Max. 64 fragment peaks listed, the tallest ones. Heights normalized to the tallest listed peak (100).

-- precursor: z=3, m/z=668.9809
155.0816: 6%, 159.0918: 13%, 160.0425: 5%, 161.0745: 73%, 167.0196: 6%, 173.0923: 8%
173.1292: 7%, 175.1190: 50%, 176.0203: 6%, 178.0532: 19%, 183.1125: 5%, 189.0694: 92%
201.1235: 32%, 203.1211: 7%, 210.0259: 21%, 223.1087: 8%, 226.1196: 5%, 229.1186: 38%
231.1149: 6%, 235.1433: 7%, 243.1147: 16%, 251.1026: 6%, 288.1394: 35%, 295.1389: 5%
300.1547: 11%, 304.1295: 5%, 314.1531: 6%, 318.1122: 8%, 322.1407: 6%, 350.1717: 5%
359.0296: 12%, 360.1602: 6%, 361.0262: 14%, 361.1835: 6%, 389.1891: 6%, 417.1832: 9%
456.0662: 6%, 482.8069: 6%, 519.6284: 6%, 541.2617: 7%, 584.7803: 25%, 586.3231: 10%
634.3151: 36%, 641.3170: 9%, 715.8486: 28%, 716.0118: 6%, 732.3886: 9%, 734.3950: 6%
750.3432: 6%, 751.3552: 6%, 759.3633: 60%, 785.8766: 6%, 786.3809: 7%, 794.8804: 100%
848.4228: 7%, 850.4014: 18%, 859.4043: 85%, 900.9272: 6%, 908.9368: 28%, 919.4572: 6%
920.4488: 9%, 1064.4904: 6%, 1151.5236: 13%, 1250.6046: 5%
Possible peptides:
#1 GMVEASYVSC(+57.02)AYGIRGER | firm, 99%
PTMs: carbamidomethylation on C10
Elemental formula: C84H133N25O28S2
Calculated monoisotopic mass: 2003.9193 Da
Precursor mass error: +0.8 ppm
Interpreted peaks:
161.07,a2
175.12,y1
189.07,b2
201.12,int. VE-28
203.12,int. MV-28
223.11,int. SY-28
229.12,int. VE
231.11,int. MV
251.10,int. SY
288.14,b3
300.15,int. VEA
304.13,int. ASY-18
322.14,int. ASY
350.17,int. SYV
360.16,int. MVE
361.18,y3
389.19,a4
417.18,b4
541.26,y9^2+
584.78,y10^2+
634.32,y11^2+
715.85,y12^2+
759.36,y13^2+
785.88,y14-18^2+
786.38,y14-18^2+ isotope
794.88,y14^2+
850.40,y15-18^2+
859.40,y15^2+
908.94,y16^2+
1064.49,y9-17
1151.52,y10-17
1250.60,y11-17

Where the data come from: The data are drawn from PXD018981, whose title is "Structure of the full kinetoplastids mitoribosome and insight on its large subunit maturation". Organisms in this study: Leishmania tarentolae and Trypanosoma cruzi cruzi. Digest: trypsin. The instrument was Q Exactive, and the fragmentation method was HCD.